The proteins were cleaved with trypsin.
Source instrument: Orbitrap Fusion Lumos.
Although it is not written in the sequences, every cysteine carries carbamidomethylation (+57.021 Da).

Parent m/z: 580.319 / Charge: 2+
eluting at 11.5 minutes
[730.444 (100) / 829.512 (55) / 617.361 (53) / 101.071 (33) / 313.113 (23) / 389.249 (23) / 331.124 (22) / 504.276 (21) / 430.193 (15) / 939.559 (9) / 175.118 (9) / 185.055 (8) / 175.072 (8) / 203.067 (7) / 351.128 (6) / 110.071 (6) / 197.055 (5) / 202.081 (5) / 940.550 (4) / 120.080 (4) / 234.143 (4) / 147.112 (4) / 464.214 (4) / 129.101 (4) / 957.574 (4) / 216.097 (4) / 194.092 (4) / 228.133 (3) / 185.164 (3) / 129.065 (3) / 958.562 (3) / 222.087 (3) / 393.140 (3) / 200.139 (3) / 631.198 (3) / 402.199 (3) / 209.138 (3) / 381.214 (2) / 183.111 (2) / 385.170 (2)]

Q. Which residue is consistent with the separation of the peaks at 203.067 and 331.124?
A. Taking the difference yields 128.057, in agreement with glutamine (Q), residue mass 128.059.

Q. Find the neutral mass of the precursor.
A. 1158.623 Da = 2 × (m/z − 1.00728).

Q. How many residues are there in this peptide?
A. 10 amino acid residues.

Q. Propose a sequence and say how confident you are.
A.
#1 DSQVIIDTLR [0.99]

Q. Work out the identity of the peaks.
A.
ion	m/z
immonium Q	101.071
a2	175.072
y1	175.118
b2-H2O	185.055
int(QV-CO)	200.139
b2	203.067
int(SQ)	216.097
int(QV)	228.133
b3-H2O	313.113
b3	331.124
y3	389.249
a4	402.199
b4	430.193
y4	504.276
y5	617.361
y6	730.444
y7	829.512
y8-H2O	939.559
y8-NH3	940.550
y8	957.574

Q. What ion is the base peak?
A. Assignment for m/z 730.444: y6, i.e. the last 6 residues (IIDTLR), charge 1+.